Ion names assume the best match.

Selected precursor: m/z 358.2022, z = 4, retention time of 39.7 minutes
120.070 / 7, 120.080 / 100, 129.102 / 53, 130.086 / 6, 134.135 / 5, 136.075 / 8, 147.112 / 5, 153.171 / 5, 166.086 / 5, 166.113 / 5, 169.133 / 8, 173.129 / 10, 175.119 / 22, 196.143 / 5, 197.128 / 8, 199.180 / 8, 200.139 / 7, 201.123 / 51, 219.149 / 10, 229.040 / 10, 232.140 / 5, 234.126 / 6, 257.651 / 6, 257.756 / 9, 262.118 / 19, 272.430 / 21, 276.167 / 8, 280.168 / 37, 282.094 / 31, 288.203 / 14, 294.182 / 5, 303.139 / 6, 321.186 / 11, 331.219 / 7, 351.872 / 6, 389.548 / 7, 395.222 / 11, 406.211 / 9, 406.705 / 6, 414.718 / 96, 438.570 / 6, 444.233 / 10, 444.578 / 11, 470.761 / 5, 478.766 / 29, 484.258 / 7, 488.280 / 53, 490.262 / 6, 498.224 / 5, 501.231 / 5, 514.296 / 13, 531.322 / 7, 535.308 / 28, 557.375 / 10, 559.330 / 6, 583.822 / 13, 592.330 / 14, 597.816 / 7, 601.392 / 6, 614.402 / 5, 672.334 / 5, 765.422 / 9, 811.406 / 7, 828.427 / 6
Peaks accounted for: 175.119 [y1 +R], 331.219 [y2 +R], 166.113 [y2 2+], 559.330 [y4 +VE], 280.168 [y4 2+], 828.427 [y7 +PGD], 414.718 [y7 2+], 478.766 [y8 2+ +K], 535.308 [y9 2+ +L], 592.330 [y10 2+ +N], 395.222 [y10 3+], 811.406 [y7-NH3], 583.822 [y10-NH3 2+], 219.149 [a2], 262.118 [FN internal], 120.080 [Imm-F]
Interpretation: VFNLKPGDVERR, 99%
PTMs: none
Monoisotopic mass: 1428.7837 Da
Error: -2.8 ppm
Explained intensity: 44%
Cleavages seen: 7 of 11
Protein match: Protein kinase C gamma type (PRKCG, P05129)
Protein's organism: Homo sapiens
Order not shown by the fragments: V1-F2, P6-D8, V9-E10

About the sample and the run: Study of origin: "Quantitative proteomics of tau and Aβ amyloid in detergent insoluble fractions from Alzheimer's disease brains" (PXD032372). Sample species: Homo sapiens. Recorded for this sample: material: frontal cortex; clinical group: Alzheimer's disease. Digestion: trypsin. The measurements used Orbitrap Eclipse as the mass spectrometer and HCD for fragmentation.